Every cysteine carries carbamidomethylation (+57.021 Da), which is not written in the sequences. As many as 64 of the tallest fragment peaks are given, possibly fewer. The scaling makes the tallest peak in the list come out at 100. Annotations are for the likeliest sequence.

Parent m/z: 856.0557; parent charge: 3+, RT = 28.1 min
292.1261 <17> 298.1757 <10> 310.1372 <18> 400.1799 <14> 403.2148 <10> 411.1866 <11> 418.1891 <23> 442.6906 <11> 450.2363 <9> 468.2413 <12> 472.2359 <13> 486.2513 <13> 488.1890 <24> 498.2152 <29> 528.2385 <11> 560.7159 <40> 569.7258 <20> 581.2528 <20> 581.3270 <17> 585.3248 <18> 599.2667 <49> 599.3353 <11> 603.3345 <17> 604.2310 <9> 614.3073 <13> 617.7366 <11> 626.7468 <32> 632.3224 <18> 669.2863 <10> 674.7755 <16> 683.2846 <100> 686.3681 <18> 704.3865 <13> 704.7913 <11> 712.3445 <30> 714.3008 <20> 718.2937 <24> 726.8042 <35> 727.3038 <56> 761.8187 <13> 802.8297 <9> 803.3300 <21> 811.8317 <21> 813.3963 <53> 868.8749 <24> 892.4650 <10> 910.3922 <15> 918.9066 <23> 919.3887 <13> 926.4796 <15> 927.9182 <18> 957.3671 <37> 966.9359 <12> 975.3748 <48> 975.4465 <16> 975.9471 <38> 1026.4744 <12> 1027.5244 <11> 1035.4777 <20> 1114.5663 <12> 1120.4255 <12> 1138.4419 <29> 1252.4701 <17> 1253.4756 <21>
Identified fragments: 310.1372: y2 +QY, 411.1866: y3 +T, 498.2152: y4 +S, 712.3445: y6 +LT, 813.3963: y7 +T, 926.4796: y8 +L, 1027.5244: y9 +T, 1114.5663: y10 +S, 528.2385: b5, 599.2667: b6 +A, 714.3008: b7 +D, 975.3748: b9 +CT, 1138.4419: b10 +Y, 1252.4701: b11 +N, 292.1261: y2-H2O, 581.2528: y5-H2O, 957.3671: b9-H2O, 1120.4255: b10-H2O, 403.2148: int. STLT, 418.1891: int. TSTQ, 1253.4756: b11 13C
Assignment: TPQNSADCTYNLSSTLTLTSTQY
Chance of being right: 99%
PTMs: only the fixed ones
Elemental formula: C107H168N28O43S
Theoretical neutral mass: 2565.1541 Da
Precursor error: -3.4 ppm
Cleavages seen: 14 of 22
Neutral mass: 2565.145 Da

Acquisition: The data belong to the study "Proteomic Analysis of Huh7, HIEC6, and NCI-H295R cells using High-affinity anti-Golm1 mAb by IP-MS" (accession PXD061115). The sample was prepared from Homo sapiens. The sample: strain: NCI-H295R; treatment: control IgG pull-down; extract: immunoprecipitation. The proteins underwent trypsin digestion. For these measurements the instrument was Bruker Daltonics timsTOF series.